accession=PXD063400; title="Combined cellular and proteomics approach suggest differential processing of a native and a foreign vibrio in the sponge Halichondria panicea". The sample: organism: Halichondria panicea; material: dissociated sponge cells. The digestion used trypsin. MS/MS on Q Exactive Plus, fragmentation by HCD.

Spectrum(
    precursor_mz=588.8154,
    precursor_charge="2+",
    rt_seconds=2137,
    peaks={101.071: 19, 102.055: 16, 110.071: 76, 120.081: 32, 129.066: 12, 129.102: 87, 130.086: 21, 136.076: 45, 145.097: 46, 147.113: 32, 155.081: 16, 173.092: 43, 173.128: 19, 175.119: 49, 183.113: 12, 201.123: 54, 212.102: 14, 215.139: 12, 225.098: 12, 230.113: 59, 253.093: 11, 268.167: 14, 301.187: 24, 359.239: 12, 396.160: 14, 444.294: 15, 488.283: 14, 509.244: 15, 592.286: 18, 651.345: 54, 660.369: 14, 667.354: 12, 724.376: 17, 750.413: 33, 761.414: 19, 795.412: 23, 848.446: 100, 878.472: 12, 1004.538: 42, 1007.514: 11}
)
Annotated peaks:
145.097: a2
155.081: b2-H2O
173.092: b2
175.119: y1
212.102: b3-H2O
230.113: b3
444.294: y4
660.369: y6
761.414: y7
848.446: y8
1004.538: y10
Candidate: TAGVSTTDLVGR
Assignment confidence: 0.99
PTMs: none
Precursor mass error: +1.4 ppm
Bonds covered: 7 of 11
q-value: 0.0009
Measured neutral mass: 1175.616 Da